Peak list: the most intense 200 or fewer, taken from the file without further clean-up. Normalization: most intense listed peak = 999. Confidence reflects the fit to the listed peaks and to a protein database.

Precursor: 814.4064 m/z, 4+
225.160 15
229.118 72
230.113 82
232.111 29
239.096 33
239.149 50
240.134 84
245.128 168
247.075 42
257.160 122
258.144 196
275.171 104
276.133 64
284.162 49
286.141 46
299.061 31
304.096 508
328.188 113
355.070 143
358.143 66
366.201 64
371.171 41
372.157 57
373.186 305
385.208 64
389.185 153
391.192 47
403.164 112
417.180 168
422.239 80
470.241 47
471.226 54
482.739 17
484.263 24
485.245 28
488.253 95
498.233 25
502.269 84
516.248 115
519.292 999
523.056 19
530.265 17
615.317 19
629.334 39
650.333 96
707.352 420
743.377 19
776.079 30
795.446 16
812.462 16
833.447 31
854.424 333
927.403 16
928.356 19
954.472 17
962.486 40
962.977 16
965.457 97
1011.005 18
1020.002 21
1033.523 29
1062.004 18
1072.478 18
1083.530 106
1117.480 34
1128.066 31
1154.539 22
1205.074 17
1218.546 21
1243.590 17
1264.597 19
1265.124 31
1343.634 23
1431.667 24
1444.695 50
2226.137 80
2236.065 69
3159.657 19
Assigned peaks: 519.292 is y4 | 304.096 is b3 | 707.352 is y6 | 854.424 is y7 | 373.186 is internal-PFQ | 258.144 is y2-NH3 | 417.180 is b4 | 245.128 is internal-PF | 389.185 is a4 | 257.160 is y2-H2O | 516.248 is b5 | 328.188 is internal-DIV | 1083.530 is y9 | 275.171 is y2 | 965.457 is y8-NH3 | 650.333 is y5 | 488.253 is a5 | 502.269 is y4-NH3 | 230.113 is internal-TQ | 422.239 is y3 | 229.118 is internal-DI | 2236.065 is y19-H2O | 276.133 is internal-QF | 247.075 is internal-MD | 962.486 is y16++ | 629.334 is b6 | 833.447 is y14++ | 1128.066 is b21-H2O++ | 498.233 is b5-H2O | 1154.539 is y20-NH3++ | 1020.002 is y17++ | 1062.004 is y18-NH3++ | 1205.074 is y21-NH3++
Candidate peptides:
#1 GMDIVIVTTANTDEEARELLTQFGMPFQK [almost certain]
Explained intensity: 74% | Measured neutral mass: 3253.596 Da | Order taken from the database: G1-D3, V7-T12, A16-L20, T21-Q22, Q28-K29

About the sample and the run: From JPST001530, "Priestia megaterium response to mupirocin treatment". Sample: Priestia megaterium NBRC 15308 = ATCC 14581. Experimental condition: strain: NBRC 15308 (ATCC 14581). Protein cleavage by trypsin. Tandem mass spectra were obtained on Q Exactive.